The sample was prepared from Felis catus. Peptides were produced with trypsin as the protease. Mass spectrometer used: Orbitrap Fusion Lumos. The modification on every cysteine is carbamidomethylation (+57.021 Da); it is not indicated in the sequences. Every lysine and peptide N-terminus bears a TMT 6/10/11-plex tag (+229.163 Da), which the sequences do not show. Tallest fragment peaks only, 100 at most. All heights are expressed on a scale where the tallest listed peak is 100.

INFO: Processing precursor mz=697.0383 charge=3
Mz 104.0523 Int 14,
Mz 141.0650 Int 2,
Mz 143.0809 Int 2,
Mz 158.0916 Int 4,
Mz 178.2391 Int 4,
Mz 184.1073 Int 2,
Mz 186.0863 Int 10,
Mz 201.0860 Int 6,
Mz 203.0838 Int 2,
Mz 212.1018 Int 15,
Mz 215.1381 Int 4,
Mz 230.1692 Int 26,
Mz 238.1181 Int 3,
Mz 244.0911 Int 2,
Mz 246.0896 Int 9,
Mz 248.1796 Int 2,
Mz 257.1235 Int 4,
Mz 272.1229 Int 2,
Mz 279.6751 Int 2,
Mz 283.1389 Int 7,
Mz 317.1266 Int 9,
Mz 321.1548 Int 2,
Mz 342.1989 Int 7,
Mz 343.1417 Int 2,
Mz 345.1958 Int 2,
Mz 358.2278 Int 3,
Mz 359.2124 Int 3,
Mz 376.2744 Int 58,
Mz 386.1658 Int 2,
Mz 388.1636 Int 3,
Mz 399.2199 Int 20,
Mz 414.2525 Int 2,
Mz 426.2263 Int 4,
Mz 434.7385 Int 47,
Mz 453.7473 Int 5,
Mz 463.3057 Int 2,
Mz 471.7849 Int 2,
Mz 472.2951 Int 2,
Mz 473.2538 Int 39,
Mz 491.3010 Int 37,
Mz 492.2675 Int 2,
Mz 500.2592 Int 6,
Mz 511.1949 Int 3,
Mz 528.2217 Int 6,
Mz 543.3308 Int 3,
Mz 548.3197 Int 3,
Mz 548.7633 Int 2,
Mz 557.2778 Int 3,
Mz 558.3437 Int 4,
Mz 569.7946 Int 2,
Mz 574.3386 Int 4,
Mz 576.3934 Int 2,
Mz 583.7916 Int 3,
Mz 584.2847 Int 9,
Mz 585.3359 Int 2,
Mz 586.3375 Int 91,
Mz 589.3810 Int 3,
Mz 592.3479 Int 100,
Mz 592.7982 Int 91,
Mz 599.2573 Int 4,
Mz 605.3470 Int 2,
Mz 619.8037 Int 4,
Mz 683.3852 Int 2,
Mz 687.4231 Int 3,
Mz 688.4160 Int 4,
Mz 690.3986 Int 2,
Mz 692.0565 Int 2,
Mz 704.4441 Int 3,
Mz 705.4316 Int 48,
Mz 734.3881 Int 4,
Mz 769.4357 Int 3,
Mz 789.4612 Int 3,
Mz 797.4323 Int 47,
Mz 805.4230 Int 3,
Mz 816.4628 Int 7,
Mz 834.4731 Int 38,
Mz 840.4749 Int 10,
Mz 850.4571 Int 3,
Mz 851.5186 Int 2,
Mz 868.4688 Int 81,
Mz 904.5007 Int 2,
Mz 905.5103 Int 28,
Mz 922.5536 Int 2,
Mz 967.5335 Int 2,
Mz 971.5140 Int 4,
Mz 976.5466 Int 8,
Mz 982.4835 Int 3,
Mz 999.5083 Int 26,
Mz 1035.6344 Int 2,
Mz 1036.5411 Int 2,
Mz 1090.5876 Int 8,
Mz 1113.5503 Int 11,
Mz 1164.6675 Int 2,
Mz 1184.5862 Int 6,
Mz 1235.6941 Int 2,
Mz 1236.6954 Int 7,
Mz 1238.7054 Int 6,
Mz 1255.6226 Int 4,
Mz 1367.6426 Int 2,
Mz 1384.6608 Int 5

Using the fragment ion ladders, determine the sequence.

The 3+ precursor ion, m/z 697.0383, has neutral mass 2088.093 Da.

Reading the y ions from the C-terminus, with water plus a proton (19.018) as the start:
y1 376.2744: +357.2566 = K(+229.16)
y2 491.3010: +115.0266 = D
y3 592.3479: +101.0469 = T
y4 705.4316: +113.0837 = L/I
y5 834.4731: +129.0415 = E
y6 905.5103: +71.0372 = A
y7 976.5466: +71.0363 = A
y8 1090.5876: +114.0410 = N
Subtract the last y ion from the whole peptide (MH+): 998.51 = a stretch that the mass alone does not identify

For the b series, read from the N-terminus and start from a proton (1.007):
b1 358.2278: +357.2205 = Q with the terminal +229.16
b2 473.2538: +115.0260 = D
b3 586.3375: +113.0837 = L/I
b4 683.3852: +97.0477 = P
b5 797.4323: +114.0471 = N
b6 868.4688: +71.0365 = A
b7 999.5083: +131.0395 = M
b8 1113.5503: +114.0420 = N
b9 1184.5862: +71.0359 = A
b10 1255.6226: +71.0364 = A
b11 1384.6608: +129.0382 = E

The peptide assignment is QDLPNAMNAAEITDK, for which the calculated mass is 2088.093 Da. Telling L from I takes more than these masses.

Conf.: near certain
Interpreted peaks:
104.0523: imm. M
143.0809: internal-AA
158.0916: internal-NA-CO
184.1073: internal-PN-CO
186.0863: internal-NA
201.0860: internal-AE
203.0838: internal-AM
212.1018: internal-PN
215.1381: internal-IT
230.1692: tag ion
246.0896: internal-MN
257.1235: internal-NAA
272.1229: internal-AAE
283.1389: internal-PNA
317.1266: internal-NAM
358.2278: b1
376.2744: y1
386.1658: internal-NAAE
388.1636: internal-AMNA
473.2538: b2
491.3010: y2
528.2217: internal-PNAMN
558.3437: a3
574.3386: y3-H2O
586.3375: b3
592.3479: y3
599.2573: internal-PNAMNA
683.3852: b4
687.4231: y4-H2O
705.4316: y4
769.4357: a5
797.4323: b5
816.4628: y5-H2O
834.4731: y5
840.4749: a6
850.4571: b6-H2O
868.4688: b6
905.5103: y6
971.5140: a7
976.5466: y7
982.4835: b7-NH3
999.5083: b7
1090.5876: y8
1113.5503: b8
1184.5862: b9
1255.6226: b10
1367.6426: b11-NH3
1384.6608: b11